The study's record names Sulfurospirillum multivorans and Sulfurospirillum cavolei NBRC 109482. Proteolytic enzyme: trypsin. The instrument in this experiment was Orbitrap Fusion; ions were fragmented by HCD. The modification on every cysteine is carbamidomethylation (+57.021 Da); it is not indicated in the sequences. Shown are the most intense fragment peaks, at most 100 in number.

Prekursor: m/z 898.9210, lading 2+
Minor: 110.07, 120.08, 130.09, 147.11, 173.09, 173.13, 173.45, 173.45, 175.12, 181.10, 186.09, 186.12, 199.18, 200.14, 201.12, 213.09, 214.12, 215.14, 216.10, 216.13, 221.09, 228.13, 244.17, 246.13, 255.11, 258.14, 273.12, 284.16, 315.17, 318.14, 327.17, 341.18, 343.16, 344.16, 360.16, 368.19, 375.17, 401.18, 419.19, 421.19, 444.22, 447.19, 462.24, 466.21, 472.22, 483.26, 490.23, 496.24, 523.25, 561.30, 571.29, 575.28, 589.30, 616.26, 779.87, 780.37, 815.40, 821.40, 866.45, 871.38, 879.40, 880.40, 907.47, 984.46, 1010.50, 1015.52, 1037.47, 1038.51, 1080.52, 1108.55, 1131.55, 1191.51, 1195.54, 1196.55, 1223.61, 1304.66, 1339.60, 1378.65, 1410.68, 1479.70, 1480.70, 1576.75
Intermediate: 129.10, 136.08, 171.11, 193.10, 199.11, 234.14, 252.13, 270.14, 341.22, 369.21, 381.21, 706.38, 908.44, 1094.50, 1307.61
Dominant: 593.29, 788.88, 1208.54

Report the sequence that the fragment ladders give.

A precursor at m/z 898.9210 with charge 2+ means a neutral mass of 1795.827 Da.

Reading from the C-terminal end, the y series starts at water plus a proton (19.018):
y1 147.11: +128.09 = K
y2 234.14: +87.03 = S
y3 381.21: +147.07 = F
y4 496.24: +115.03 = D
y5 593.29: +97.05 = P
y6 706.38: +113.09 = L/I
y7 821.40: +115.02 = D
y8 908.44: +87.04 = S
y? 1094.50: +186.06 = maybe W, or A + D, or E + G; order not shown
y? 1208.54: +114.04 = N
y? 1307.61: +99.07 = V
y? 1378.65: +71.04 = A
y? 1479.70: +101.05 = T
y? 1576.75: +97.05 = P
MH+ minus the last y ion: 220.08 = maybe G + Y; order not shown

Starting from a proton (1.007), the b series reads from the N-terminus:
b2 221.09: +220.08 = maybe G + Y; order not shown
b3 318.14: +97.05 = P
b4 419.19: +101.05 = T
b5 490.23: +71.04 = A
b6 589.30: +99.07 = V

Together the steps give (220.08 Da)PTAVN(186.06 Da)SDLPDFSK, with each open stretch written as its mass. I and L are not distinguished.

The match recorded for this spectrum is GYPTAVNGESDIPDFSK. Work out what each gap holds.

GY accounts for the 220.08 gap (calc. 220.085).
GE accounts for the 186.06 gap (calc. 186.064).
The peptide's calculated mass is 1795.826 Da.

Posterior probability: 0.99
Peak labels: immonium F = 120.08; y1-H2O = 129.10; y1-NH3 = 130.09; immonium Y = 136.08; y1 = 147.11; AV internal = 171.11; TA internal = 173.09; PT-H2O internal = 181.10; VN-CO internal = 186.12; a2 = 193.10; PT internal = 199.11; PD internal = 213.09; VN internal = 214.12; y2-H2O = 216.13; b2 = 221.09; y2 = 234.14; PTA-H2O internal = 252.13; PTA internal = 270.14; b3 = 318.14; PDF internal = 360.16; PTAV internal = 369.21; y3 = 381.21; b4-H2O = 401.18; b4 = 419.19; PDFS internal = 447.19; a5 = 462.24; b5-H2O = 472.22; PTAVN internal = 483.26; b5 = 490.23; y4 = 496.24; a6 = 561.30; b6-H2O = 571.29; y5-H2O = 575.28; b6 = 589.30; y5 = 593.29; y6 = 706.38; y15-H2O++ = 779.87; y15-NH3++ = 780.37; y15++ = 788.88; y7 = 821.40; y8 = 908.44; y10 = 1094.50; y11-NH3 = 1191.51; y11 = 1208.54; y12 = 1307.61; y13 = 1378.65; y14 = 1479.70; y14 isotope = 1480.70; y15 = 1576.75